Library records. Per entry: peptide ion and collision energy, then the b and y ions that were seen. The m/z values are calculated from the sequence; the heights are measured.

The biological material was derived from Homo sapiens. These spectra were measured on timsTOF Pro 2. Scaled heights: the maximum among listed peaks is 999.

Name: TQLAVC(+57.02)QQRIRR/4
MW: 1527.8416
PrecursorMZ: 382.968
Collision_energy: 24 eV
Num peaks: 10
230.114 133 b2
343.198 349 b3
414.235 489 b4
428.765 544 y6++
444.304 335 y3
508.780 999 y7++
558.314 855 y8++
593.833 968 y9++
650.375 291 y10++
673.334 308 b6

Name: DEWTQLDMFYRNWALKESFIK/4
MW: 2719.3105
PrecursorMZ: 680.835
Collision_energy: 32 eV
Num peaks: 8
431.156 878 b3
532.204 944 b4
623.340 790 y5
751.435 878 y6
916.979 999 y14++
974.493 922 y15++
1031.035 988 y16++
1145.588 746 y18++

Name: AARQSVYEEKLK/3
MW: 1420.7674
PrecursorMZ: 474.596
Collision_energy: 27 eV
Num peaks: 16
299.183 425 b3
388.292 205 y3
405.224 198 y6++
427.241 425 b4
498.274 444 y8++
514.273 999 b5
517.334 608 y4
613.342 835 b6
638.338 384 b11++
640.354 336 y10++
646.377 858 y5
675.872 332 y11++
776.405 291 b7
809.440 686 y6
905.448 291 b8
1034.490 138 b9

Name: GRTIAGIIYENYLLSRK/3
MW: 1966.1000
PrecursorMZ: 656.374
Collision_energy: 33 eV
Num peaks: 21
390.246 476 y3
447.264 565 y7++
473.279 338 b9++
503.330 999 y4
537.801 565 b10++
556.320 328 b6
593.317 851 y9++
616.414 645 y5
669.404 560 b7
676.354 576 b12++
779.477 634 y6
782.488 328 b8
877.496 344 y15++
893.520 370 y7
911.005 497 b16++
945.552 190 b9
1022.563 380 y8
1074.594 169 b10
1185.626 270 y9
1188.637 682 b11
1351.700 206 b12